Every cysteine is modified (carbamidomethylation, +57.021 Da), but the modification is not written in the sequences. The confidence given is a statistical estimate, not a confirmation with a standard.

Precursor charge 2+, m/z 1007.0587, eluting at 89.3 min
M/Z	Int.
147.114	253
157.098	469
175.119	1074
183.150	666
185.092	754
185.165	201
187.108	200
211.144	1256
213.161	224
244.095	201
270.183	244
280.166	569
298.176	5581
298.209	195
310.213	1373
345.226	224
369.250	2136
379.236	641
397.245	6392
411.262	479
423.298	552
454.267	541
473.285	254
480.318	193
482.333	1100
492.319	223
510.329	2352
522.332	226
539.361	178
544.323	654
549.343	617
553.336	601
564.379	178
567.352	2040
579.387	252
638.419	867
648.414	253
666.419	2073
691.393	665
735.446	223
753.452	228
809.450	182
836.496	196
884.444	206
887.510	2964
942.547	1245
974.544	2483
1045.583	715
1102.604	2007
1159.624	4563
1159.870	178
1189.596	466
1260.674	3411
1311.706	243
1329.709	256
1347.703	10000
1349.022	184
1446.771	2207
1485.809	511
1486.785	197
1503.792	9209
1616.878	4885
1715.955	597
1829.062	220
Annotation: 1347.703 y14 | 1503.792 y16 | 397.245 b4 | 298.176 b3 | 1616.878 y17 | 1159.624 y12 | 1260.674 y13 | 887.510 y8 | 974.544 y9 | 510.329 b5 | 1446.771 y15 | 369.250 a4 | 666.419 b7 | 567.352 b6 | 1102.604 y11 | 310.213 internal PLV | 211.144 internal PL | 482.333 a5 | 175.119 y1 | 185.092 b2 | 1045.583 y10 | 183.150 internal PL-CO | 691.393 y6 | 544.323 y5 | 379.236 b4-H2O | 549.343 b6-H2O | 1715.955 y18 | 280.166 b3-H2O | 423.298 internal PLVI | 157.098 a2 | 473.285 y4 | 648.414 b7-H2O | 579.387 internal PLVIGV | 270.183 a3 | 753.452 b8 | 345.226 y3 | 213.161 internal LV | 492.319 b5-H2O | 735.446 b8-H2O | 185.165 internal LV-CO | 187.108 internal VS | 836.496 b9-H2O | 480.318 internal PLVIG
Best candidate: SPLVIGVSTGGASPVFAQAVR
Certainty: very strong, 99%
Mods: none
Molecular formula: C90H149N25O27
Theoretical neutral mass: 2012.1055 Da
Explained intensity: 91%
Precursor neutral mass: 2012.103 Da
Residues the ladder does not order: S1-P2, P14-V15, A19-V20

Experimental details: The sample was obtained from Methylocystis hydrogenophila. The sample: strain: SC2; material: cells. Protease used: trypsin. The mass spectrometer used for acquisition was Q Exactive.